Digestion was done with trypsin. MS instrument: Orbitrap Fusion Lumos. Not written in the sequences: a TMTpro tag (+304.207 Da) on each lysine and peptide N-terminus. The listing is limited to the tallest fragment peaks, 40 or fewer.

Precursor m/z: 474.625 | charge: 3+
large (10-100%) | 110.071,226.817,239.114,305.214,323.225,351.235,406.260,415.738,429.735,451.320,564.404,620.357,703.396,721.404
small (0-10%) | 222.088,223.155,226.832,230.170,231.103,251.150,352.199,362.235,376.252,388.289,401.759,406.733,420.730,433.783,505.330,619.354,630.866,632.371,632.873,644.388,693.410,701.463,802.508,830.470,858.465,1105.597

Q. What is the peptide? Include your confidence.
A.
  TVDTHIK (very high)

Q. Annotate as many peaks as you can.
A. 110.07 Imm-H, 223.16 int(HI-CO), 239.11 int(TH), 251.15 int(HI), 305.21 tag ion, 351.24 y3++, 352.20 int(THI), 401.76 y4++, 406.26 b1, 420.73 b5-H2O++, 429.74 b5++, 451.32 y1, 505.33 b2, 564.40 y2, 620.36 b3, 693.41 a4, 701.46 y3, 703.40 b4-H2O, 721.40 b4, 802.51 y4, 830.47 a5, 858.47 b5

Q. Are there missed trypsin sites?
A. No site was missed.

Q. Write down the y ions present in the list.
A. y1, y2, y3 and y4.